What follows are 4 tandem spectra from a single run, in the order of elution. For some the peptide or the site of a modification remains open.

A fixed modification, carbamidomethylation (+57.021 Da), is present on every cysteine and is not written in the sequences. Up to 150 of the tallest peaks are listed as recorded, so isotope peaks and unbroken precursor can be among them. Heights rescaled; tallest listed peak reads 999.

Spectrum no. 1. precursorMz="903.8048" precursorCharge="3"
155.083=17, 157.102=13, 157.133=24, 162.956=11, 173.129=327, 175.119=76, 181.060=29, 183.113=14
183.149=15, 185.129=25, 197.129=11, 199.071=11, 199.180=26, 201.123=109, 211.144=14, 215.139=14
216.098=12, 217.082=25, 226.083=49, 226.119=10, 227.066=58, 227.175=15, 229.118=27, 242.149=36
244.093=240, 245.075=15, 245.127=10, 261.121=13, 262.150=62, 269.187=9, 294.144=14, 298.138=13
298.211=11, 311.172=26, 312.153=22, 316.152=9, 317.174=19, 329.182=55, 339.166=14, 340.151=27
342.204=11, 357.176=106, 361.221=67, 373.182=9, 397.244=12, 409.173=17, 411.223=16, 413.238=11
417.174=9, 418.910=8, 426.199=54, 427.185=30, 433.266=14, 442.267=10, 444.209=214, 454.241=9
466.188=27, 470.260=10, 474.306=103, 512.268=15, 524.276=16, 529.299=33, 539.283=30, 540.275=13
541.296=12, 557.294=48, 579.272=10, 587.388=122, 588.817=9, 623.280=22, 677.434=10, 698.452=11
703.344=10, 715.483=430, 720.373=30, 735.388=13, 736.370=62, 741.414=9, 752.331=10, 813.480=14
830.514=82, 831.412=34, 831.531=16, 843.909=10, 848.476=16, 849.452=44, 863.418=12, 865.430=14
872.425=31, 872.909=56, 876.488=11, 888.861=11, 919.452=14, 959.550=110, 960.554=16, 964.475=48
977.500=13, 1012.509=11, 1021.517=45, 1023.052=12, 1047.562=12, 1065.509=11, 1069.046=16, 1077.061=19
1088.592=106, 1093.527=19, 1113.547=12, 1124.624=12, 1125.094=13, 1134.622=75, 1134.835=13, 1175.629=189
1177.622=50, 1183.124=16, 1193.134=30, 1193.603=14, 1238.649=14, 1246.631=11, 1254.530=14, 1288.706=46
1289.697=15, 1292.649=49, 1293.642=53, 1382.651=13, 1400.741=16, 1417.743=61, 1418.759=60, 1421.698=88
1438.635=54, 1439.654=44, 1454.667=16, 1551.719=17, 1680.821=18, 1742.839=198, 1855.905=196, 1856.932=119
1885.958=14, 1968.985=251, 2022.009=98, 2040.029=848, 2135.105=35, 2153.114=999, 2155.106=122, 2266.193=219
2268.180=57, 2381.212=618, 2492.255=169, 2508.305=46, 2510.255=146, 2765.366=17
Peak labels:
175.12,y1 +R
262.15,y2 +S
361.22,y3 +V
474.31,y4 +I
587.39,y5 +L
715.48,y6 +K
830.51,y7 +D
959.55,y8 +E
1088.59,y9 +E
1175.63,y10 +S
1288.71,y11 +L
1417.74,y12 +E
1742.84,y15 +GMD(na)
1855.91,y16 +L
1968.99,y17 +I
2040.03,y18 +A
2153.11,y19 +I
1077.06,y19^2
2266.19,y20 +I
2381.21,y21 +D
201.12,b2 +SL
329.18,b3 +Q
444.21,b4 +D
557.29,b5 +I
741.41,b7 +IA
1292.65,b12
1421.70,b13 +E
245.13,y2-17
698.45,y6-17
813.48,y7-17
1400.74,y12-17
919.45,y16-18^2
2022.01,y18-18
2135.11,y19-18
1125.09,y20-17^2
2492.26,y22-17
1246.63,y22-17^2
183.11,b2-18
311.17,b3-18
312.15,b3-17
426.20,b4-18
427.19,b4-17
539.28,b5-18
173.13,a2
529.30,a5
157.13,internal-IA-28
185.13,internal-IA
199.07,internal-SE-18
199.18,internal-II-28
216.10,internal-QD-28
217.08,internal-SE
227.07,internal-ED-18
227.18,internal-II
229.12,internal-DI
242.15,internal-LQ
244.09,internal-QD
245.08,internal-ED
298.21,internal-IIA
342.20,internal-DII
357.18,internal-LQD
413.24,internal-DIIA
470.26,internal-LQDI
960.55,y8 13C
1293.64,b12 13C
1418.76,y12 13C
Top hit: SLQDIIAILGMDELSEEDKLIVSR + a sodium ion in place of a proton (+21.982 Da) (site open) - 0.90

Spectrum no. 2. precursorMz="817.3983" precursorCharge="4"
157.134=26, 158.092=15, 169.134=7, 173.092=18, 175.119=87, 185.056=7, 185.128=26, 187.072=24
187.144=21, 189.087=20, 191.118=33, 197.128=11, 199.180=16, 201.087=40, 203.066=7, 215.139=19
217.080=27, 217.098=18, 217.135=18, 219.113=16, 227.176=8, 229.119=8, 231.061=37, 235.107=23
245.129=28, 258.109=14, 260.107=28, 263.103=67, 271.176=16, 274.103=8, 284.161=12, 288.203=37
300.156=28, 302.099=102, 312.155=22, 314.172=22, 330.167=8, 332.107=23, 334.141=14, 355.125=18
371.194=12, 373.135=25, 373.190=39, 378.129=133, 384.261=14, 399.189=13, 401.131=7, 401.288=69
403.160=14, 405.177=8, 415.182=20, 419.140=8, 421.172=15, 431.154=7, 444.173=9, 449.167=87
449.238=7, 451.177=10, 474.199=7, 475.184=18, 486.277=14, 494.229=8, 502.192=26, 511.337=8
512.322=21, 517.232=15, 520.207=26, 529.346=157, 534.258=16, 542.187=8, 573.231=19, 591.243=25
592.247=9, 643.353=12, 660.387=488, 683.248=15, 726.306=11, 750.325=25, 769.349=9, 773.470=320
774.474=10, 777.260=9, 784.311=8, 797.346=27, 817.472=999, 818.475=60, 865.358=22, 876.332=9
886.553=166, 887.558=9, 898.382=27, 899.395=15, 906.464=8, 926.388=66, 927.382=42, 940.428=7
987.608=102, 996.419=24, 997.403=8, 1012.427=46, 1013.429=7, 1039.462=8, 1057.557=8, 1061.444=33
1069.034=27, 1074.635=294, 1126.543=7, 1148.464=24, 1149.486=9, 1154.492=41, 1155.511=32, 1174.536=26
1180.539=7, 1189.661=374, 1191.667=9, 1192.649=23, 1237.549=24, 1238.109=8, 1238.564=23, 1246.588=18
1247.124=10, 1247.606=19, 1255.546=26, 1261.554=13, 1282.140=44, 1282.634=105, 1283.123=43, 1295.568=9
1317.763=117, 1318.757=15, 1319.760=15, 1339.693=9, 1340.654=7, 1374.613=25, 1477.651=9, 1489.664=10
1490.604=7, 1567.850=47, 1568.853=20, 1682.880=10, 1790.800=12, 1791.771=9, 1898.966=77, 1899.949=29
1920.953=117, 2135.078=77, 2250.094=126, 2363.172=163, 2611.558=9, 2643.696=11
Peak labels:
175.12,y1 +R
288.20,y2 +L
401.29,y3 +L
529.35,y4 +Q
660.39,y5 +M
773.47,y6 +I
886.55,y7 +L
987.61,y8 +T
1074.64,y9 +S
1189.66,y10 +D
1317.76,y11 +K
1567.85,y13 +SY
1682.88,y14 +D
906.46,y15^2 +E
1898.97,y16 +S
2250.09,y19 +D(na)TL
2363.17,y20 +L
1282.14,y22^2 +AE
405.18,b4
520.21,b5 +D
591.24,b6 +A
1154.49,b11
1255.55,b12 +T
1039.46,b19^2
158.09,y1-17
271.18,y2-17
384.26,y3-17
511.34,y4-18
512.32,y4-17
643.35,y5-17
1238.11,y21-17^2
502.19,b5-18
573.23,b6-18
157.13,internal-AI-28
173.09,internal-AE-28
185.06,internal-DS-18
185.13,internal-AI
187.07,internal-DA
187.14,internal-TL-28
189.09,internal-ST
191.12,internal-AF-28
197.13,internal-TL-18
199.18,internal-LI-28
201.09,internal-AE
203.07,internal-DS
215.14,internal-TL
217.08,internal-SE
219.11,internal-AF
227.18,internal-LI
231.06,internal-DD
235.11,internal-FD-28
260.11,internal-MQ
263.10,internal-FD
300.16,internal-DAI
302.10,internal-DDA
312.16,internal-LSE-18
314.17,internal-IAE
330.17,internal-LSE
332.11,internal-SED
334.14,internal-AFD
371.19,internal-DAIA
373.19,internal-IMQ
378.13,internal-FDD
415.18,internal-DDAI
419.14,internal-SEDS
449.17,internal-AFDD
451.18,internal-AELD(na)
486.28,internal-LIMQ
494.23,internal-DSYK
592.25,b6 13C
774.47,y6 13C
887.56,y7 13C
1282.63,y22^2 13C
1318.76,y11 13C
1319.76,y11 13C2
1568.85,y13 13C
Top hit: AAFDDAIAELDTLSEDSYKDSTLIMQLLR + a sodium ion in place of a proton (+21.982 Da) (site open) - 0.90

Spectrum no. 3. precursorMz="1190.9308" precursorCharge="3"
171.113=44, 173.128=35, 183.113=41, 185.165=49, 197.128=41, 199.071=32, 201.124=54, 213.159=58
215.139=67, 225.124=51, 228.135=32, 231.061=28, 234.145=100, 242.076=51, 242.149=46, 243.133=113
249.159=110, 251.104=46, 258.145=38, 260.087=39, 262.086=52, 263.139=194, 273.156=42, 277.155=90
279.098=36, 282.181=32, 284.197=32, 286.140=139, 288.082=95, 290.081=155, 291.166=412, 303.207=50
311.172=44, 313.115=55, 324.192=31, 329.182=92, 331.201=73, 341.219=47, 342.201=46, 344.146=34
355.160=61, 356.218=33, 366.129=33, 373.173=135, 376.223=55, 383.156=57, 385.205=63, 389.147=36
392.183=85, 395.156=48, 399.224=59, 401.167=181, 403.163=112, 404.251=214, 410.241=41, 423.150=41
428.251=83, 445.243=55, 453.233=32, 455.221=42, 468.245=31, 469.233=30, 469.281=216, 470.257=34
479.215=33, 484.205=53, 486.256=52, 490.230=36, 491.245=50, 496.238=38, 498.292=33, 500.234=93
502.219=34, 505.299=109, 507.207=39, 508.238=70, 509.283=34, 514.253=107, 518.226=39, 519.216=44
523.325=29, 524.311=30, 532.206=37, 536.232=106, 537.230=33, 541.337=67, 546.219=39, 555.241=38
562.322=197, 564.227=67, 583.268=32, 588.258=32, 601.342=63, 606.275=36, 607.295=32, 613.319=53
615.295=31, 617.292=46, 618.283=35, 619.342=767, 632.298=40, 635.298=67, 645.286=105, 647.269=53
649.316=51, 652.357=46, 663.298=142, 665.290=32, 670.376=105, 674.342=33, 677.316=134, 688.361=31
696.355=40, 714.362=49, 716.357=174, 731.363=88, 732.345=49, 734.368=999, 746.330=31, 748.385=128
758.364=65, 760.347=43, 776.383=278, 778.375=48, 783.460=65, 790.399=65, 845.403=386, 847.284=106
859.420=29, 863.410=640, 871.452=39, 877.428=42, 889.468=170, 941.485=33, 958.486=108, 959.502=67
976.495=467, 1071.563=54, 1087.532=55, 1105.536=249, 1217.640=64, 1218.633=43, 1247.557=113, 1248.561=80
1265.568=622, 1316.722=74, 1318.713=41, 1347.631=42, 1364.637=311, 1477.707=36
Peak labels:
234.15,y2 +SK
291.17,y3 +G
404.25,y4 +L
505.30,y5 +T
562.32,y6 +G
619.34,y7 +G
734.37,y8 +N(deam)
863.41,y9 +E
1105.54,y11 +EI
1265.57,y12 +C
1364.64,y13 +V
1477.71,y14 +L
263.14,b2 +VY
376.22,b3 +I
491.25,b4 +D
606.28,b5 +D
663.30,b6 +G
776.38,b7 +L
889.47,b8 +I
976.50,b9 +S
1217.64,b11 +LQ
1316.72,b12 +V
273.16,y3-18
716.36,y8-18
845.40,y9-18
1087.53,y11-18
1247.56,y12-18
645.29,b6-18
758.36,b7-18
871.45,b8-18
958.49,b9-18
1071.56,b10-18
748.39,a7
171.11,internal-GL
173.13,internal-IS-28
183.11,internal-IS-18
185.17,internal-VL-28
197.13,internal-TL-18
201.12,internal-IS
213.16,internal-VL
215.14,internal-TL
225.12,internal-LE-18
228.14,internal-QV
231.06,internal-DD
242.08,internal-GSD-18
242.15,internal-LQ
243.13,internal-LE
249.16,internal-YI-28
251.10,internal-DY-28
258.15,internal-IGS
260.09,internal-GSD
262.09,internal-CE-28
277.16,internal-YI
279.10,internal-DY
284.20,internal-GLI
286.14,internal-DGL
288.08,internal-DDG
290.08,internal-CE
311.17,internal-SLQ-18
324.19,internal-VLE-18
329.18,internal-SLQ
341.22,internal-LQV
342.20,internal-VLE
344.15,internal-IDD
356.22,internal-LEI
366.13,internal-SDY
373.17,internal-IGSD
389.15,internal-VCE
392.18,internal-YID
399.22,internal-DGLI
401.17,internal-IDDG
403.16,internal-CEI
423.15,internal-GSDY
428.25,internal-SLQV
470.26,internal-QVLE
479.22,internal-SDYL
507.21,internal-YIDD
532.21,internal-CEIE
1218.63,b11 13C
1248.56,y12-18 13C
Top hit: VYIDDGLISLQVLEIGSDYLVCEIEN(deam)GGTLGSK - 0.99
Monoisotopic mass: 3569.7699 Da
Intensity explained: 74%
Order not shown by the fragments: V1-Y2, L10-Q11, L13-Y19, E23-I24, S32-K33

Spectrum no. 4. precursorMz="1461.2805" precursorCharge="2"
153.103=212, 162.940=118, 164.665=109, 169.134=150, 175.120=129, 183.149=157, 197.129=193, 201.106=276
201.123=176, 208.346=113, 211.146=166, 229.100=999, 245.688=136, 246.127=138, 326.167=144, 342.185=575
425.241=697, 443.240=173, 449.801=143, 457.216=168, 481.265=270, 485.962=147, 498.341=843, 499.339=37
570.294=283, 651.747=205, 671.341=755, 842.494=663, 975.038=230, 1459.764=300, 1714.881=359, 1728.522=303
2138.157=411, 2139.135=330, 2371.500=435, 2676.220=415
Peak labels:
175.12,y1 +R
498.34,y4 +PLL
842.49,y7 +CAL
2138.16,y19
671.34,b6
425.24,b4-18
201.12,a2
342.19,internal-PML
Top hit: LDITPMLPVLDGVVMELQDCALPLLR - 0.60

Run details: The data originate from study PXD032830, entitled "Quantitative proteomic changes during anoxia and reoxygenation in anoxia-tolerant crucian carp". The study asks how the proteome of the anoxia-tolerant crucian carp responds to anoxia and reoxygenation. Brain, heart and liver from fish kept in normoxia, five days of anoxia, or five days of anoxia plus one day of reoxygenation (six fish per group) were analysed by label-free proteomics. Conditions of this sample: organism: Carassius carassius. The proteins had been digested by trypsin. Acquisition was done on Q Exactive.